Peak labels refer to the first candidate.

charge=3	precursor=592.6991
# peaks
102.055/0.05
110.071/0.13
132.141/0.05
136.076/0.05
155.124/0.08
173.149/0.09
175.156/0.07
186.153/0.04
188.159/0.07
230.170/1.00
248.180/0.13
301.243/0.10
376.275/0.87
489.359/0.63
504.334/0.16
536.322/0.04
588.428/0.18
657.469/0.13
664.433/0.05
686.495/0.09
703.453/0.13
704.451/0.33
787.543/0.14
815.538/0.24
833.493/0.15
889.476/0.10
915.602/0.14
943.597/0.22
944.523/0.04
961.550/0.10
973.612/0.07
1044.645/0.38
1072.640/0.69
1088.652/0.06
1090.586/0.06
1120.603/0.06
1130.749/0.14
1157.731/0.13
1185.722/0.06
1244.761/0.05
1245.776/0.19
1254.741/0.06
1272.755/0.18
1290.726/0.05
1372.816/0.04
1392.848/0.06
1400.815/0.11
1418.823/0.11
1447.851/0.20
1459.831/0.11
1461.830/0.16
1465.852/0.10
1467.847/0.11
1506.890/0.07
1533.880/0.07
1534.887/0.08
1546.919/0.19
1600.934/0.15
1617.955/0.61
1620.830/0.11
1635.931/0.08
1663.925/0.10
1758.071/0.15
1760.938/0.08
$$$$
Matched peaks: {"y1": 376.275, "y2": 504.334, "y4": 704.451, "y5": 833.493, "y6": 961.550, "y7": 1090.586, "y8": 1447.851, "b2": 686.495, "b3": 815.538, "b4": 943.597, "b5": 1072.640, "b6": 1185.722, "b7": 1272.755, "b8": 1400.815, "y6-NH3": 944.523, "b7-H2O": 1254.741, "a1": 301.243, "a3": 787.543, "a4": 915.602, "a5": 1044.645, "a6": 1157.731, "a7": 1244.761, "a8": 1372.816, "imm. E": 102.055, "tag ion": 230.170}
Rank 1: (+229.16)-VK(+229.16)EQELSQK(+229.16) (99%)
Monoisotopic mass: 1775.0761 Da
Error: -0.4 ppm
Intensity explained: 53%
Cleavages seen: 8 of 8
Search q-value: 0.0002
Measured neutral mass: 1775.075 Da

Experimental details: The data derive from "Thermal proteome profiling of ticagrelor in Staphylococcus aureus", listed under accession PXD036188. The sample was obtained from Staphylococcus aureus. Experimental condition: tmt mix: ticagrelor doses and temperatures (2D thermal proteome profiling). enzyme=trypsin. The spectra were recorded on Q Exactive.